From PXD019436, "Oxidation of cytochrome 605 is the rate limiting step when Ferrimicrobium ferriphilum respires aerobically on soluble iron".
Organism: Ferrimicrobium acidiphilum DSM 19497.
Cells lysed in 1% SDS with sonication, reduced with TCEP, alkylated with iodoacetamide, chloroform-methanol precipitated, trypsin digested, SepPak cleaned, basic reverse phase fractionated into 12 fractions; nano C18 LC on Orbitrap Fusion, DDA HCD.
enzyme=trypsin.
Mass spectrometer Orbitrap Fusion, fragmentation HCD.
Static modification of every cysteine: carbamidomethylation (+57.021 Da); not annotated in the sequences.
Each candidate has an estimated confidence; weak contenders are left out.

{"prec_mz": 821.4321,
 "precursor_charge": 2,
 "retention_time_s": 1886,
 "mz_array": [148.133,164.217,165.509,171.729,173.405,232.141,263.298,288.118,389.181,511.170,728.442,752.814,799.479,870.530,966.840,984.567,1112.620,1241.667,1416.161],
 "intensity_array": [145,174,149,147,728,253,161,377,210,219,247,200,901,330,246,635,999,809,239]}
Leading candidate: SEALEQNAAQIAAIGR
Confidence in the match: firm
Could also be: none found
PTMs: none | Elemental formula: C68H116N22O25 | Matched intensity: 63% | Bond coverage: 8 of 15 | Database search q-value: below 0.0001 | Protein match: DNA recombination protein RmuC (rmuC, A0A0D8FXR2) | Position in protein: 336-351 | Neutral mass: 1640.850 Da | Order not fixed by the main ion series: S1-A3, Q10-I14, G15-R16
Annotated peaks: 232.141 [y2] | 728.442 [y7] | 799.479 [y8] | 870.530 [y9] | 984.567 [y10] | 1112.620 [y11] | 1241.667 [y12] | 288.118 [b3]